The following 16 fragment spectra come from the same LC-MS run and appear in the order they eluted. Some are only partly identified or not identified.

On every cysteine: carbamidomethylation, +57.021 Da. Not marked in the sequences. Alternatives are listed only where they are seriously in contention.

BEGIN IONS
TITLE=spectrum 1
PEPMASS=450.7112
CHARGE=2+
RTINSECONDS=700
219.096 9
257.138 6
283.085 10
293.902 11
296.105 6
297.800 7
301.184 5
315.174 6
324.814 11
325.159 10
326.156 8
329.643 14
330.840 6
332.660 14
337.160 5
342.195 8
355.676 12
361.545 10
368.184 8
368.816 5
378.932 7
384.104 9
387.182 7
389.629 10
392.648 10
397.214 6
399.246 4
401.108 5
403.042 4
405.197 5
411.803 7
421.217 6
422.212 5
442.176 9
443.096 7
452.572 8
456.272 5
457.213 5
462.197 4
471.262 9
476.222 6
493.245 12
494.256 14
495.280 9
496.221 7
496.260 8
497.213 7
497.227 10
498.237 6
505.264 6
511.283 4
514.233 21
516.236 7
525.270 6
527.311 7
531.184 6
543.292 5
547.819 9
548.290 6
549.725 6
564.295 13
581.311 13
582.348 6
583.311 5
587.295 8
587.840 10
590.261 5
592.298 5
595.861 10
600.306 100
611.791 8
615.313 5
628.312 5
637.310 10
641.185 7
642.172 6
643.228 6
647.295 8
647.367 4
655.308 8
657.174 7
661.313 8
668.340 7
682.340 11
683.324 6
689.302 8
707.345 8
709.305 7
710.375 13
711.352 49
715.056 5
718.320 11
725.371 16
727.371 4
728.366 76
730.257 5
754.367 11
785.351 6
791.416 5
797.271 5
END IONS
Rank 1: GDQGRPAAE (98%)
Molecular formula: C35H57N13O15 | Theoretical neutral mass: 899.4097 Da | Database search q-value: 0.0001 | Precursor neutral mass: 899.408 Da
Matched peaks: 600.306 y6; 728.366 y7; 514.233 b5; 332.660 b7-H2O^2+; 355.676 y7-H2O^2+; 219.096 y2; 368.184 b8-H2O^2+; 496.221 b5-H2O; 497.213 b5-NH3; 387.182 y4; 525.270 y5-H2O; 457.213 int(DQGR); 543.292 y5

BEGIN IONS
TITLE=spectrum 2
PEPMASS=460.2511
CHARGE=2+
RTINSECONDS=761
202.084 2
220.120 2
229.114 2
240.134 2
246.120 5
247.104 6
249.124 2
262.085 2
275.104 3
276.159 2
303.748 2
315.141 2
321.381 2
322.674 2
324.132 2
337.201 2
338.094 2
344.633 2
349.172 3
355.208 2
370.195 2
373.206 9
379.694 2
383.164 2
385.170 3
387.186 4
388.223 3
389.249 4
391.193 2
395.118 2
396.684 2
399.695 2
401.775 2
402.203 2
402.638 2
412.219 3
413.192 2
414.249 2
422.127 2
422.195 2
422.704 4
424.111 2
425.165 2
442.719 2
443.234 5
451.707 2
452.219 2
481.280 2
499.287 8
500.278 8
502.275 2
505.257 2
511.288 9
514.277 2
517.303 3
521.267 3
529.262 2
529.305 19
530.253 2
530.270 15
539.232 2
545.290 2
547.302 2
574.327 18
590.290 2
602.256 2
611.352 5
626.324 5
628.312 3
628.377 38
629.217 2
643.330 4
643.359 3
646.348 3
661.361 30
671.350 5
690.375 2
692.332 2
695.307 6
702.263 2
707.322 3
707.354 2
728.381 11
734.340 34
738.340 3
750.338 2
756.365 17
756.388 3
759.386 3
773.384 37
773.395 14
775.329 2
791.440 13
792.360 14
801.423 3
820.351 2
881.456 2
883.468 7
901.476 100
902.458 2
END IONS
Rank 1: QYVRPEK (99%)
Molecular formula: C41H66N12O12 | Theoretical neutral mass: 918.4923 Da | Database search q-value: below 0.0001 | Precursor neutral mass: 918.488 Da
Matched peaks: 628.377 y5; 529.305 y4; 756.365 b6-NH3; 530.270 b4-NH3; 773.395 b6; 791.440 y6; 373.206 y3; 611.352 y5-NH3; 275.104 b2-NH3; 547.302 b4; 391.193 b3; 276.159 y2; 322.674 b5^2+

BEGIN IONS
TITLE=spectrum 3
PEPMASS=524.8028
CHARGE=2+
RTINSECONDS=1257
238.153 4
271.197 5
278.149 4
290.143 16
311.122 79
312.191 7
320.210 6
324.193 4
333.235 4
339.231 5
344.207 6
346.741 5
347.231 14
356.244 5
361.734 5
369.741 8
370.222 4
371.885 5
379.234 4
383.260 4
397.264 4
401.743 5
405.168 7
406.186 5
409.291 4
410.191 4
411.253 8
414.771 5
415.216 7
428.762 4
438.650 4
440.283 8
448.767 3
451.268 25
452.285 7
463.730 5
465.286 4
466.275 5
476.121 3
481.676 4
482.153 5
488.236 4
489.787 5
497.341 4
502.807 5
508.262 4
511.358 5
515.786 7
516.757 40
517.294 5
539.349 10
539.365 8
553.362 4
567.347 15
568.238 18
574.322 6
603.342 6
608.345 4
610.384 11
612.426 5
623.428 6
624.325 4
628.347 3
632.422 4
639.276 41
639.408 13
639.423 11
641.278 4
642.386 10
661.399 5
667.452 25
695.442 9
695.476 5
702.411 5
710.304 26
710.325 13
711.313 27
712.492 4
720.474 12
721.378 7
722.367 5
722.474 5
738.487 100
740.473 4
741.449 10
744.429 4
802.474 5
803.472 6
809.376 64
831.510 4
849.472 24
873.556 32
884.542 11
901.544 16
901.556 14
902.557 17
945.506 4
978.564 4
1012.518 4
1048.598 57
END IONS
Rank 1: AKKPTLVYE (98%)
Molecular formula: C49H81N11O14 | Theoretical neutral mass: 1047.5964 Da | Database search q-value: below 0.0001 | Precursor neutral mass: 1047.591 Da
Matched peaks: 738.487 b7; 311.122 y2; 1048.598 precursor; 873.556 a8; 849.472 y7; 901.556 b8; 720.474 b7-H2O; 639.423 b6; 369.741 b7^2+; 721.378 y6; 312.191 int(PTL); 574.322 int(PTLVY); 320.210 b6^2+; 410.191 y3; 624.325 y5

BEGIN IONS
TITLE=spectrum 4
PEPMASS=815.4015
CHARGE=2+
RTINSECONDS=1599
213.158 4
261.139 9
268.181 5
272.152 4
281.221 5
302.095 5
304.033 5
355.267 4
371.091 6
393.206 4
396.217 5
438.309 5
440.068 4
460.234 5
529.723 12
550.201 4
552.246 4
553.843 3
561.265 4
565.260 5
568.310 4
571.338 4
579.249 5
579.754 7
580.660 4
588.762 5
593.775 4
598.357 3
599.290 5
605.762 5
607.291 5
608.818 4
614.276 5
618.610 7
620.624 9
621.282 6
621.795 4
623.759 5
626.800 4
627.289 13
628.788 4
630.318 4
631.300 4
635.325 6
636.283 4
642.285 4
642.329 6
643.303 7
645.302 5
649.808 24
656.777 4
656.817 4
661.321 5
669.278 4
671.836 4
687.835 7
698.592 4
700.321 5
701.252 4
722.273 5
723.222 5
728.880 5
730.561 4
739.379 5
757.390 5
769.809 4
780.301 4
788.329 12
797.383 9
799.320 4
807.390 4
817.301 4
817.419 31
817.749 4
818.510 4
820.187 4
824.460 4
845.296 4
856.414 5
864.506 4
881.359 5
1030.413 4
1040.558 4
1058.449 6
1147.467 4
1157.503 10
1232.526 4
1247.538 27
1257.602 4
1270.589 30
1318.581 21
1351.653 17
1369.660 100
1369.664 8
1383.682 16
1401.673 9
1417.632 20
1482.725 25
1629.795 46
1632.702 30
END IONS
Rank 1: LVVATSDRPEDDAIE (98%)
Molecular formula: C68H112N18O28 | Theoretical neutral mass: 1628.7893 Da | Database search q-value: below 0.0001 | Precursor neutral mass: 1628.788 Da
Matched peaks: 1369.660 b13; 1247.538 y11; 1482.725 b14; 649.808 b12^2+; 1318.581 y12; 1417.632 y13; 1351.653 b13-H2O; 788.329 y7; 261.139 y2; 700.321 y13-H2O^2+; 302.095 int(DDA); 824.460 b8-H2O; 213.158 b2; 571.338 b6

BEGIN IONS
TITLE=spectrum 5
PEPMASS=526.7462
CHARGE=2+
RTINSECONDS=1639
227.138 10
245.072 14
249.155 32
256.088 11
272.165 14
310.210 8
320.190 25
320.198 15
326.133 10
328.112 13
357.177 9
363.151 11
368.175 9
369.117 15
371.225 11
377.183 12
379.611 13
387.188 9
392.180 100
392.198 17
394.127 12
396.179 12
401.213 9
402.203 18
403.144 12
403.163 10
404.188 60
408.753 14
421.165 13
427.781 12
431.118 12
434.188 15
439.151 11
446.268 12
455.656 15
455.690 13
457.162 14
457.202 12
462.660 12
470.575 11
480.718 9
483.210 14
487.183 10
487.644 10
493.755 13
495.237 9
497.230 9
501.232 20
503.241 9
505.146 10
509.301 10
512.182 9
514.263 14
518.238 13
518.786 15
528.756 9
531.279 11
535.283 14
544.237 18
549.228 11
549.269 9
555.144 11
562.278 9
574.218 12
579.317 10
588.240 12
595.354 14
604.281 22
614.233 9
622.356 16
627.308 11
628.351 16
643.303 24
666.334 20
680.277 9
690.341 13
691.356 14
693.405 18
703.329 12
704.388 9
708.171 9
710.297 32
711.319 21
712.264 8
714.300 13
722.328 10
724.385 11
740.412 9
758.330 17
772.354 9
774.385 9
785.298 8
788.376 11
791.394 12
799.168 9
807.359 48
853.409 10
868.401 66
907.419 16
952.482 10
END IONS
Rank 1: LYDIGAGTNE (40%)
Precursor neutral mass: 1051.478 Da
Matched peaks: 392.180 b3; 249.155 a2; 643.303 y7-H2O; 758.330 y8-H2O; 245.072 y2-NH3; 518.238 precursor-NH3^2+; 690.341 b7; 403.144 y4-NH3; 791.394 b8; 363.151 y3; 562.278 b5

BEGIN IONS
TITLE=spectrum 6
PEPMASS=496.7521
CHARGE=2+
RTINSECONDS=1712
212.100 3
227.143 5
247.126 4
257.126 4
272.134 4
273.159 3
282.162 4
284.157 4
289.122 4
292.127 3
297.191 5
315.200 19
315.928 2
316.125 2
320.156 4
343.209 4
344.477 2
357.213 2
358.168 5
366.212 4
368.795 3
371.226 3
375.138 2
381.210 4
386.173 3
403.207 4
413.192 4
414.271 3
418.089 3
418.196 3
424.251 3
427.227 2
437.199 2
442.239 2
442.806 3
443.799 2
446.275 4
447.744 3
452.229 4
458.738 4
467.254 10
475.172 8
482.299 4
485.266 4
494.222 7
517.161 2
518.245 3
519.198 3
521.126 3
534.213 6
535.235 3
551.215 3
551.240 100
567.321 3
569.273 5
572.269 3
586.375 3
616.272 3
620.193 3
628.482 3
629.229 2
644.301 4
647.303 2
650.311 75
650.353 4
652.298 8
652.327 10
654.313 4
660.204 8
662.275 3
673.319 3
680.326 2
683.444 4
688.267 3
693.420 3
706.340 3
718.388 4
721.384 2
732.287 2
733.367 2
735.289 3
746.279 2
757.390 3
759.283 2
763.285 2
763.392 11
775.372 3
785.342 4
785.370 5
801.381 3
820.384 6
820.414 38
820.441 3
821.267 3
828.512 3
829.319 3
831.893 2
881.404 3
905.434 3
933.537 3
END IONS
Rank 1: ATGLVGGMMR (99%)
Molecular formula: C40H73N13O12S2 | Theoretical neutral mass: 991.4943 Da | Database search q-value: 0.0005 | Precursor neutral mass: 991.490 Da
Matched peaks: 551.240 y5; 650.311 y6; 820.414 y8; 763.392 y7; 494.222 y4; 534.213 y5-NH3; 452.229 y9-H2O^2+; 212.100 b3-H2O; 371.226 int(TGLV); 424.251 b5-H2O; 437.199 y3

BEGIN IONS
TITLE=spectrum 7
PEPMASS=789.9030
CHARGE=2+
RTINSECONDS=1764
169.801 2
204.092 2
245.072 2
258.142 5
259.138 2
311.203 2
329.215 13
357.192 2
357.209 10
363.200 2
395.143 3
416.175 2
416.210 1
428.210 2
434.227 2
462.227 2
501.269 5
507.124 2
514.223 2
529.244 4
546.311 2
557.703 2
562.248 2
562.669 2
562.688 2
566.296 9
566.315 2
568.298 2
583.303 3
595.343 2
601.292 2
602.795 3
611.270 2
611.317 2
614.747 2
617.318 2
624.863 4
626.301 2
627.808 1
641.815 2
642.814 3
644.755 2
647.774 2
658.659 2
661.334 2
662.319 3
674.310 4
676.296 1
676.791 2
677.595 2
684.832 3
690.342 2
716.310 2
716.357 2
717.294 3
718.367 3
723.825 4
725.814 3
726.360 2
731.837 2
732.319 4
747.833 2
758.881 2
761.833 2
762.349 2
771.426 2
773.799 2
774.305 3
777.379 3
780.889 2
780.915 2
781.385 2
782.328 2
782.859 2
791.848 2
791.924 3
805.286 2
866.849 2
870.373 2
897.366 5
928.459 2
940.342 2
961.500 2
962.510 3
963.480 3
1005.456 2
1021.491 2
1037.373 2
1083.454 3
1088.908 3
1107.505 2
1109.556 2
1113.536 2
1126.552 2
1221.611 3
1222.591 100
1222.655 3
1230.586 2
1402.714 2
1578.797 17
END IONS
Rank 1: no confident match
Precursor neutral mass: 1577.791 Da

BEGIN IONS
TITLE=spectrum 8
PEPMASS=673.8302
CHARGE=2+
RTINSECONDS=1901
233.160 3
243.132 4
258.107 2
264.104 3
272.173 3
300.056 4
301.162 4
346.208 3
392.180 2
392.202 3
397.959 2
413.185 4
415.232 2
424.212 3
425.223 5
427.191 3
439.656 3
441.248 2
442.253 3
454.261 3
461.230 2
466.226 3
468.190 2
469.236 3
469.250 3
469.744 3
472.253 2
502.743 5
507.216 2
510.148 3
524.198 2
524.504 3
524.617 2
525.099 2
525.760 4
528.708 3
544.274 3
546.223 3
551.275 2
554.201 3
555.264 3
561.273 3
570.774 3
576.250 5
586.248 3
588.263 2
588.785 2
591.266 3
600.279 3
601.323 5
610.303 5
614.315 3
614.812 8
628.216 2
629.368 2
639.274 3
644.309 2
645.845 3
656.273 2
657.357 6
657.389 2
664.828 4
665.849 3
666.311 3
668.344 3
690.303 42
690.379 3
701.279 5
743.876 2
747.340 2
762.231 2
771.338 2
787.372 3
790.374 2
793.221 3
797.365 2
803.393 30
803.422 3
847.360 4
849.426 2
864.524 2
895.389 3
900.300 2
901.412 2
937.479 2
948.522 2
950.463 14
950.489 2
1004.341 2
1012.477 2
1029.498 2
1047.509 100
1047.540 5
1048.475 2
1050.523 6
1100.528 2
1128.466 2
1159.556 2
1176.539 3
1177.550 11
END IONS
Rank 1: GLEPFINDDQAK (99%)
Molecular formula: C59H91N15O21 | Theoretical neutral mass: 1345.6514 Da | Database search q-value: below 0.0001 | Precursor neutral mass: 1345.646 Da
Matched peaks: 1047.509 y9; 690.303 y6; 803.393 y7; 950.463 y8; 657.357 b6; 664.828 precursor-H2O^2+; 243.132 int(LE); 544.274 b5; 346.208 y3; 1176.539 y10; 629.368 a6; 1029.498 y9-H2O; 472.253 int(PFIN); 461.230 y4; 588.785 y10^2+

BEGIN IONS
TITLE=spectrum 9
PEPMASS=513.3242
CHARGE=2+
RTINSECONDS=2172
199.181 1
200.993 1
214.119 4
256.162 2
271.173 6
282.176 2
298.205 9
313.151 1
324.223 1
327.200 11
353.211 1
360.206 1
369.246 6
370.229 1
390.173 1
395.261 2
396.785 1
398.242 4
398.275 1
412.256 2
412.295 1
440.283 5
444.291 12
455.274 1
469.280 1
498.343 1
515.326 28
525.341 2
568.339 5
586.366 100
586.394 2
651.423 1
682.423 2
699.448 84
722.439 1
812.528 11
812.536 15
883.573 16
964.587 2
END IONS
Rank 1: AAALIAAGVIR (99%)
Molecular formula: C46H84N14O12 | Theoretical neutral mass: 1024.6393 Da | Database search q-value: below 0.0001 | Precursor neutral mass: 1024.634 Da
Matched peaks: 586.366 y6; 699.448 y7; 515.326 y5; 883.573 y9; 812.536 y8; 444.291 y4; 327.200 b4; 271.173 y2-NH3; 369.246 int(AALI); 440.283 b5; 214.119 b3; 682.423 y7-NH3

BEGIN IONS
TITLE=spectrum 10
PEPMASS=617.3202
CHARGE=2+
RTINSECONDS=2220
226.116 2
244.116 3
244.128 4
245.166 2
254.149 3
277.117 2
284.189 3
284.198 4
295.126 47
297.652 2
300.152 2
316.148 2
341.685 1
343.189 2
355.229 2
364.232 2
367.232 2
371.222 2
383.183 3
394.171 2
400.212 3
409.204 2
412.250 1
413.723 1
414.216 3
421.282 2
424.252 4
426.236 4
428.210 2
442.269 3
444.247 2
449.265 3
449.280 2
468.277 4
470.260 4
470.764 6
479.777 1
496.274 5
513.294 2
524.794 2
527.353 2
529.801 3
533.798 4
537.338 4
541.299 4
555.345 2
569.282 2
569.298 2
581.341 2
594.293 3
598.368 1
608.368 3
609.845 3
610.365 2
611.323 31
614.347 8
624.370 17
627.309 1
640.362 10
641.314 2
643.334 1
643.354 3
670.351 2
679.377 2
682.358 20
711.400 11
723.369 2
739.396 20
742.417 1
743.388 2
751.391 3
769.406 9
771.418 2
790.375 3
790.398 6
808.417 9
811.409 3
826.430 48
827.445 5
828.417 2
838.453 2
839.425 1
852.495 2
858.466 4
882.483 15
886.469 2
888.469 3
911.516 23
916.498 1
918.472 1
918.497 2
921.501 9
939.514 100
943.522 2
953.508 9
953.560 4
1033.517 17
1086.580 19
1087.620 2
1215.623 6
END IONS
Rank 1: SLDKPVEGIFE (99%)
Molecular formula: C56H88N12O19 | Theoretical neutral mass: 1232.6289 Da | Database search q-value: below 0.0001 | Precursor neutral mass: 1232.626 Da
Matched peaks: 939.514 b9; 826.430 b8; 295.126 y2; 911.516 a9; 1086.580 b10; 1033.517 y9; 640.362 b6; 921.501 b9-H2O; 769.406 b7; 808.417 b8-H2O; 790.398 y7; 496.274 int(PVEGI); 541.299 b5; 470.260 b9^2+; 426.236 b4-H2O; 244.128 int(DK); 751.391 b7-H2O; 277.117 y2-H2O; 918.497 y8; 444.247 b4; 316.148 b3; 413.723 b8^2+

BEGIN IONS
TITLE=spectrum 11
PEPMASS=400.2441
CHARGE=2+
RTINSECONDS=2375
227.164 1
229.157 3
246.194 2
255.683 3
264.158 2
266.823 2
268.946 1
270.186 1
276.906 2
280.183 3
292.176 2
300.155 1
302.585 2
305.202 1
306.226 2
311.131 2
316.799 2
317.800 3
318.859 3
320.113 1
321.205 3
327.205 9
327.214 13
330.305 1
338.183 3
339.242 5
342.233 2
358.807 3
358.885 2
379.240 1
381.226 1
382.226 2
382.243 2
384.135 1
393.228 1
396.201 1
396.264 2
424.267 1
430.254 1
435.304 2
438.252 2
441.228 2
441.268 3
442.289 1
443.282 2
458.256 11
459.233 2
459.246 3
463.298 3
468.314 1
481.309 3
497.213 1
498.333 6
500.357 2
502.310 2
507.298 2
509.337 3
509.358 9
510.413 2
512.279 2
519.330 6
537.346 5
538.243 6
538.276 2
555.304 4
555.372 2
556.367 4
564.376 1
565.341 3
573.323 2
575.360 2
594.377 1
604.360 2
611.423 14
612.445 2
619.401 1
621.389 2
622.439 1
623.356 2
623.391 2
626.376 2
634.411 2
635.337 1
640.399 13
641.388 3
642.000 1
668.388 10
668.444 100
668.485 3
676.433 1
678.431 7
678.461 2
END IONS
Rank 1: MGLRPIL (99%)
Molecular formula: C36H66N10O8S | Theoretical neutral mass: 798.4786 Da | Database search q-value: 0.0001 | Precursor neutral mass: 798.474 Da
Matched peaks: 668.444 y6; 611.423 y5; 327.214 int(GLR); 458.256 b4; 668.388 b6; 498.333 y4; 555.304 b5; 481.309 y4-NH3; 441.228 b4-NH3; 538.276 b5-NH3; 342.233 y3; 424.267 int(GLRP)

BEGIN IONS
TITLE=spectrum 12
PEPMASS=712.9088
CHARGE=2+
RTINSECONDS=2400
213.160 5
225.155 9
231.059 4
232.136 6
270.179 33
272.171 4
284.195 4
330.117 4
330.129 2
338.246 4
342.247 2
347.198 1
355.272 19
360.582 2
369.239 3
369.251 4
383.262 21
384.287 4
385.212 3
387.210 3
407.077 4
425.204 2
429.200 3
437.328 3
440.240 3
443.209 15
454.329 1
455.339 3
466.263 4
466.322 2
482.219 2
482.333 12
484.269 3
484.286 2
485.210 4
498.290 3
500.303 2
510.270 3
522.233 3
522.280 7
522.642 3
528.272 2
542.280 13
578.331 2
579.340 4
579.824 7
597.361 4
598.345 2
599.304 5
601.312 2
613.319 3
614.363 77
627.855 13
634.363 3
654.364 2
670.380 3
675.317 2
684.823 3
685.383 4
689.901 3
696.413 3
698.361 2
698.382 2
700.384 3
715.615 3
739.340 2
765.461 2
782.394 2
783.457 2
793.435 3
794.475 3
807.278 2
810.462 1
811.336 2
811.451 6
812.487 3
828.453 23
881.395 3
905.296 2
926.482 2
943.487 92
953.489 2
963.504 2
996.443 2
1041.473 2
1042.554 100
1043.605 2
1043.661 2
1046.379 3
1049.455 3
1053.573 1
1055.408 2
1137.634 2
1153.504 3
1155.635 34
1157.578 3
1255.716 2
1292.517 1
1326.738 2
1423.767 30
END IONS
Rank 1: VAVIVDDVPLGATR (99%)
Molecular formula: C63H109N17O20 | Theoretical neutral mass: 1423.8035 Da | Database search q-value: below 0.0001 | Precursor neutral mass: 1423.803 Da
Matched peaks: 1042.554 y10; 943.487 y9; 614.363 y6; 1155.635 y11; 270.179 b3; 828.453 y8; 383.262 b4; 355.272 a4; 627.855 y12^2+; 482.333 b5; 811.451 b8; 213.160 int(VI); 284.195 int(AVI); 231.059 int(DD); 597.361 b6; 579.340 b6-H2O; 793.435 b8-H2O; 429.200 int(VDDV); 696.413 y7-NH3; 578.331 y11^2+; 783.457 a8; 654.364 y13-H2O^2+; 1137.634 y11-H2O; 330.129 int(VDD); 347.198 y3; 810.462 y8-H2O

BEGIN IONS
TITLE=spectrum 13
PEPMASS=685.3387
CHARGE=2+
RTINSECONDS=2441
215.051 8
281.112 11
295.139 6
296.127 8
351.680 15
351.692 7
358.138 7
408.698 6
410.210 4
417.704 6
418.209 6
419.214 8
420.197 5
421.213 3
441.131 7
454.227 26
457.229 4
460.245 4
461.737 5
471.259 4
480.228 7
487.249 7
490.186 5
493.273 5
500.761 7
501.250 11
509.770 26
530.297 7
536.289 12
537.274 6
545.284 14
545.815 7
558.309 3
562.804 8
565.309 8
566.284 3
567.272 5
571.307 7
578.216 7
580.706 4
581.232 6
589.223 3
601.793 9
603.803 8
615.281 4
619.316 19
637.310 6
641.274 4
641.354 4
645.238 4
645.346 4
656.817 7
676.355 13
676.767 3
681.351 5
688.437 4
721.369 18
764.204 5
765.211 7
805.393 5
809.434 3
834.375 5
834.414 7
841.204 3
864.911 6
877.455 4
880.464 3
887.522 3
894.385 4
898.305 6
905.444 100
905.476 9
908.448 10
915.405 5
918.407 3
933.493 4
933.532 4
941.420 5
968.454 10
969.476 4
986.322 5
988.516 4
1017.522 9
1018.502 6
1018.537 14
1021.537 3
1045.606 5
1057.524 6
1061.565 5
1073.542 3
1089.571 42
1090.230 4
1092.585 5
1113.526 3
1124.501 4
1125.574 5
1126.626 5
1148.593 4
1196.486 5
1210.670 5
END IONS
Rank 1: RFDTVTNALAFD (40%)
Precursor neutral mass: 1368.663 Da
Matched peaks: 905.444 b8; 1089.571 b10; 509.770 b9^2+; 619.316 b5; 351.680 b6-H2O^2+; 545.284 b10^2+; 1018.537 b9; 536.289 b10-H2O^2+; 281.112 y2; 501.250 b9-NH3^2+; 500.761 b9-H2O^2+; 834.414 b7; 408.698 b7-H2O^2+; 417.704 b7^2+; 418.209 b7^2+ isotope; 1061.565 a10; 877.455 a8

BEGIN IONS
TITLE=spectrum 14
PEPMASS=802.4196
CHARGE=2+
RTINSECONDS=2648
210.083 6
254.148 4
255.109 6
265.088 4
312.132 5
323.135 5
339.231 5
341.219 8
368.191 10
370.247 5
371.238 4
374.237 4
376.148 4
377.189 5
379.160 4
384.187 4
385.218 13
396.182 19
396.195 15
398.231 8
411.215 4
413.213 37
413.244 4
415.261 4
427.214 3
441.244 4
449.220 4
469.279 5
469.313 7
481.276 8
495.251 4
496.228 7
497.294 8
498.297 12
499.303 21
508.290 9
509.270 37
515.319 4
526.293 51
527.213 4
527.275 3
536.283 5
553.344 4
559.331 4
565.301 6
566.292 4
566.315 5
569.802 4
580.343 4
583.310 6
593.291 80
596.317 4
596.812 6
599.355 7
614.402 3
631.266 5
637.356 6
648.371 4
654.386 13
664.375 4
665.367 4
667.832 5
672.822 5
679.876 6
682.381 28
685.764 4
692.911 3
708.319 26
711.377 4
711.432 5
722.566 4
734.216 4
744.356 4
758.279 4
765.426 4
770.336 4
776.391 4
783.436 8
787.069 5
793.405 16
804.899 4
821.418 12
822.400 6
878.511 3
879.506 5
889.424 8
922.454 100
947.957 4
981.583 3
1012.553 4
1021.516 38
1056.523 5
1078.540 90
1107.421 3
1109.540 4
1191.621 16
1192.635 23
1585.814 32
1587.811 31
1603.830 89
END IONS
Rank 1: GQGGLLGVTLDPDYAK (90%)
Molecular formula: C71H114N18O24 | Theoretical neutral mass: 1602.8253 Da | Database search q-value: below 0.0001 | Precursor neutral mass: 1602.825 Da
Matched peaks: 922.454 y8; 1078.540 y10; 1603.830 precursor; 593.291 y5; 526.293 b6; 1021.516 y9; 509.270 b6-NH3; 413.213 b5; 682.381 b8; 708.319 y6; 1192.635 y11 isotope; 396.182 b5-NH3; 793.405 precursor-H2O^2+; 1191.621 y11; 385.218 a5; 508.290 b6-H2O; 783.436 b9; 341.219 int(GGLL); 583.310 b7; 565.301 b7-H2O; 879.506 b10-NH3; 664.375 b8-H2O; 566.292 b7-NH3; 765.426 b9-H2O; 376.148 int(PDY); 665.367 b8-NH3; 596.317 y11^2+; 427.214 int(TLDP); 878.511 b10-H2O

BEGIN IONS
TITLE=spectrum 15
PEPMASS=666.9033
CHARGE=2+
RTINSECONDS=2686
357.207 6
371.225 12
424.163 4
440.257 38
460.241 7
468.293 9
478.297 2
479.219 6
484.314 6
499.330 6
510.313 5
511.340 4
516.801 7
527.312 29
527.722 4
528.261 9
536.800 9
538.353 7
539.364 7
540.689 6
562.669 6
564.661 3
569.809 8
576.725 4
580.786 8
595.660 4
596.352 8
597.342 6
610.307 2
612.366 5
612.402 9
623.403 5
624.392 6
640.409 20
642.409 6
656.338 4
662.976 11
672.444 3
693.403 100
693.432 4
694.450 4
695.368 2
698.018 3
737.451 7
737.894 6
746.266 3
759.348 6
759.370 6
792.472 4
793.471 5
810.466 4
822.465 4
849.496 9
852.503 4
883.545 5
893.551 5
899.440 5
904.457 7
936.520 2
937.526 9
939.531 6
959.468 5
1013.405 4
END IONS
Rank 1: GLLLSGVPGVPPAR (80%)
Precursor neutral mass: 1331.792 Da
Matched peaks: 693.403 y7; 440.257 y4; 640.409 b7; 849.496 y9; 596.352 y6; 737.451 b8; 516.801 y11-NH3^2+; 484.314 b5; 893.551 b10; 792.472 y8; 936.520 y10

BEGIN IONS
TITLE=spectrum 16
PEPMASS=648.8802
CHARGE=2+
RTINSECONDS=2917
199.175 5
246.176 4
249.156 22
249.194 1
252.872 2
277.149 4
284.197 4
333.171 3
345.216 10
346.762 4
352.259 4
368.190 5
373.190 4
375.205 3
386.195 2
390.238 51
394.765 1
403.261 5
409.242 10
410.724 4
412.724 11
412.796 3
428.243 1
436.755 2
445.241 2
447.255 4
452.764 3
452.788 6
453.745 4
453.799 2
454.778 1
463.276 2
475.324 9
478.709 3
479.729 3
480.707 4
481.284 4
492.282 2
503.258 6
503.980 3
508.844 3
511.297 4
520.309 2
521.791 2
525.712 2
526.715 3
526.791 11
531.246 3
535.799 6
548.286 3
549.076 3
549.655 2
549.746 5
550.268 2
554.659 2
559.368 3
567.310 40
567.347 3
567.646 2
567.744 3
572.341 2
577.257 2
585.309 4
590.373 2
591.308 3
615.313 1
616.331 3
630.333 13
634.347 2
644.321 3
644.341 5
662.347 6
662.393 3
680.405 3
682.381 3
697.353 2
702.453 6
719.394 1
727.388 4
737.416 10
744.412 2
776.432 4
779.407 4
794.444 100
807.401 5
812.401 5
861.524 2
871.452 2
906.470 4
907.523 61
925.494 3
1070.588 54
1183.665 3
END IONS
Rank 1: LLYLGGIGTYVK (99%)
Molecular formula: C63H101N13O16 | Theoretical neutral mass: 1295.7489 Da | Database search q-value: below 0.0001 | Precursor neutral mass: 1295.746 Da
Matched peaks: 794.444 y8; 907.523 y9; 1070.588 y10; 390.238 b3; 567.310 y5; 526.791 y10-H2O^2+; 737.416 y7; 409.242 y3; 535.799 y10^2+; 246.176 y2; 776.432 y8-H2O; 662.393 y6-H2O; 680.405 y6; 1183.665 y11; 492.282 y4-H2O; 719.394 y7-H2O

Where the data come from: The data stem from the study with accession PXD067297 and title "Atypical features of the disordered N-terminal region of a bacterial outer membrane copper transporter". The biological source of the sample is Caulobacter vibrioides NA1000. Sample details: strain: NA1000; medium: PYE. Proteins were proteolysed with trypsin. Acquisition instrument: timsTOF Pro.